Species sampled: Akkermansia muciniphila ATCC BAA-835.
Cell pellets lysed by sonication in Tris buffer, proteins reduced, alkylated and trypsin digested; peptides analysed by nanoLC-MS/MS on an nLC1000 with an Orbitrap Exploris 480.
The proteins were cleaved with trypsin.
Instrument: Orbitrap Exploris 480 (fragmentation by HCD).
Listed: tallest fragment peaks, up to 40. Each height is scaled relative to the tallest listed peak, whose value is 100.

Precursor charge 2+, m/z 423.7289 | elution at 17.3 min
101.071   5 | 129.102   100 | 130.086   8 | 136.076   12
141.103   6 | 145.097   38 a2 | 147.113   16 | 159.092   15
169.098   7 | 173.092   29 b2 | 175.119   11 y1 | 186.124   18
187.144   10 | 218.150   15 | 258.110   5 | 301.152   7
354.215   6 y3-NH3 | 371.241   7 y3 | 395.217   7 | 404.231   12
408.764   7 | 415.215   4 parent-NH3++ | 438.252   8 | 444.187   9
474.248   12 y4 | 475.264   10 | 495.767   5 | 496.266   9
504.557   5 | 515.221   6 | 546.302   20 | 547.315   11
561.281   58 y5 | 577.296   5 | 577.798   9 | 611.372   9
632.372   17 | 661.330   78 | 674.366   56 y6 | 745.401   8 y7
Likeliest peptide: TALSCPVR
Probability: 99%
Chemical formula: C35H63N11O11S; Calculated monoisotopic mass: 845.4429 Da; Share of listed intensity explained: 34%; Source protein: OsmC family protein (Amuc_1538, B2ULH2); Protein positions: 113-120; Organism: Akkermansia muciniphila; Order not shown by the fragments: P6-V7